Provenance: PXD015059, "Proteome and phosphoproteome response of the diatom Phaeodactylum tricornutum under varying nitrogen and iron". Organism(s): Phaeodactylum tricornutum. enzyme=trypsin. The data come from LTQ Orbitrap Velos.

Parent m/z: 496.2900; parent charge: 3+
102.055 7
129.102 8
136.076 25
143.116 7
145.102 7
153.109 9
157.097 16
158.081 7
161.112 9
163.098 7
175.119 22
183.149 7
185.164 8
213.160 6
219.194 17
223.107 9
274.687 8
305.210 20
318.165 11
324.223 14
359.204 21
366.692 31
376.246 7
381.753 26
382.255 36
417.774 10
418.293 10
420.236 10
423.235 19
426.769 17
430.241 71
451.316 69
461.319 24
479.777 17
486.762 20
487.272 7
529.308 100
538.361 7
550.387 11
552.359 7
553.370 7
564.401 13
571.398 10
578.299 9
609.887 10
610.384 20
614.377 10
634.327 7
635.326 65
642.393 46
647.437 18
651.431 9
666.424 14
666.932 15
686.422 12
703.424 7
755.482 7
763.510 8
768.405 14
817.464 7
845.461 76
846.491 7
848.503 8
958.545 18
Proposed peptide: (+304.21)-GSQ(+0.98)GPLLVASPR, 95%
PTMs: an iTRAQ 8-plex tag on the N-terminus and deamidation on Q3 | Elemental formula: C58[13C]7H111N18[15N]O20 | Monoisotopic mass: 1485.8458 Da | Matched intensity: 40% | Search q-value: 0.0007 | Protein: Succinate--CoA ligase [ADP-forming] subunit beta, mitochondrial (PHATRDRAFT_26921, B7FXA2) | Organism: Phaeodactylum tricornutum | Neutral mass: 1485.848 Da
Fragment matches:
175.119  y1
305.210  tag ion
359.204  y3
426.769  y8^2
430.241  y4
529.308  y5
635.326  b4
642.393  y6
755.482  y7
845.461  b6
958.545  b7